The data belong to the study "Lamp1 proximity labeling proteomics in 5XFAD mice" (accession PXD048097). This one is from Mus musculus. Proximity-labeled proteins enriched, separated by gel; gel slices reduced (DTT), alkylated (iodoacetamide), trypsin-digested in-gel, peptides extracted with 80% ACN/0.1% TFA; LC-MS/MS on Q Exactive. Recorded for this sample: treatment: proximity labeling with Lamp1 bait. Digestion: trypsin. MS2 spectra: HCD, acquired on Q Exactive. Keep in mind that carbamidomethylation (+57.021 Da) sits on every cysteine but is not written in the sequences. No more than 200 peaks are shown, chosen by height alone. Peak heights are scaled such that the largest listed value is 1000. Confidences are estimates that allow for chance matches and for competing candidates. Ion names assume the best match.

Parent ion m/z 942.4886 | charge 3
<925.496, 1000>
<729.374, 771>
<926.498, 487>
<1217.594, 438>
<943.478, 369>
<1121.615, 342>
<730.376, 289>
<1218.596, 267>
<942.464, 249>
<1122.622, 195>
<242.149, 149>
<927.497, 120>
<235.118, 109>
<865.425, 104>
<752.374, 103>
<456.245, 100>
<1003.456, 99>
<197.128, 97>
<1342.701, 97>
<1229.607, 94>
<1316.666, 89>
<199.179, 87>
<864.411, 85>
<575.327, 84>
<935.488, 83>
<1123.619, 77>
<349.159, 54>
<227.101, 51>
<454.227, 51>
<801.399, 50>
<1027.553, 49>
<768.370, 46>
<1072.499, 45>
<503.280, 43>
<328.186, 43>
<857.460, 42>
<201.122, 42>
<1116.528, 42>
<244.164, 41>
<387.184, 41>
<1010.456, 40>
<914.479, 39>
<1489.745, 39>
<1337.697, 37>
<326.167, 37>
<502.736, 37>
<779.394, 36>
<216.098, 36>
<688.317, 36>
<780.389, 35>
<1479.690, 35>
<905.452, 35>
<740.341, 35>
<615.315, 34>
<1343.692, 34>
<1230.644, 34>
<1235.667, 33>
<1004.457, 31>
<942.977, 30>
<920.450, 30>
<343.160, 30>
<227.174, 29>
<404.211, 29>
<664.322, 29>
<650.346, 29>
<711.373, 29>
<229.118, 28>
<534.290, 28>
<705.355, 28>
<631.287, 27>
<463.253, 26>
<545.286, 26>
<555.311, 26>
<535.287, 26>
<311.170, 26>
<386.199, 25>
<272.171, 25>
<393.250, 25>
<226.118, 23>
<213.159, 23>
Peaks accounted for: internal PV (197.128) | a2 (199.179) | internal LS (201.122) | internal TN (216.098) | internal PE (227.101) | b2 (227.174) | internal DL (229.118) | internal PH (235.118) | internal AGL (242.149) | internal NPV (311.170) | internal VPE (326.167) | internal PHN (349.159) | y3-H2O (386.199) | y3-NH3 (387.184) | internal PVPV (393.250) | y3 (404.211) | internal PEVQ (454.227) | y8++ (463.253) | y4 (503.280) | b5 (575.327) | b12++ (615.315) | internal PHNPNA (631.287) | internal PVPEVQ (650.346) | y6 (729.374) | y6 isotope (730.376) | b8 (857.460) | b9 (914.479) | y8 (925.496) | y8 isotope (926.498) | y8 2nd isotope (927.497) | b10 (1027.553) | y10 (1121.615) | y10 isotope (1122.622) | y10 2nd isotope (1123.619) | y11 (1235.667) | b13 (1342.701) | b14 (1489.745)
ID: LIPHNPNAGLSDLM(+15.99)TNPVPVPEVQEK
Estimated confidence: 99%
Elemental formula: C124H201N33O40S
Calculated monoisotopic mass: 2824.4429 Da
Precursor mass error: +0.4 ppm
Bond coverage: 14 of 25
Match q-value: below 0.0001
Protein match: Ryanodine receptor 2 (Ryr2, E9Q401)
Species: Mus musculus
Measured neutral mass: 2824.444 Da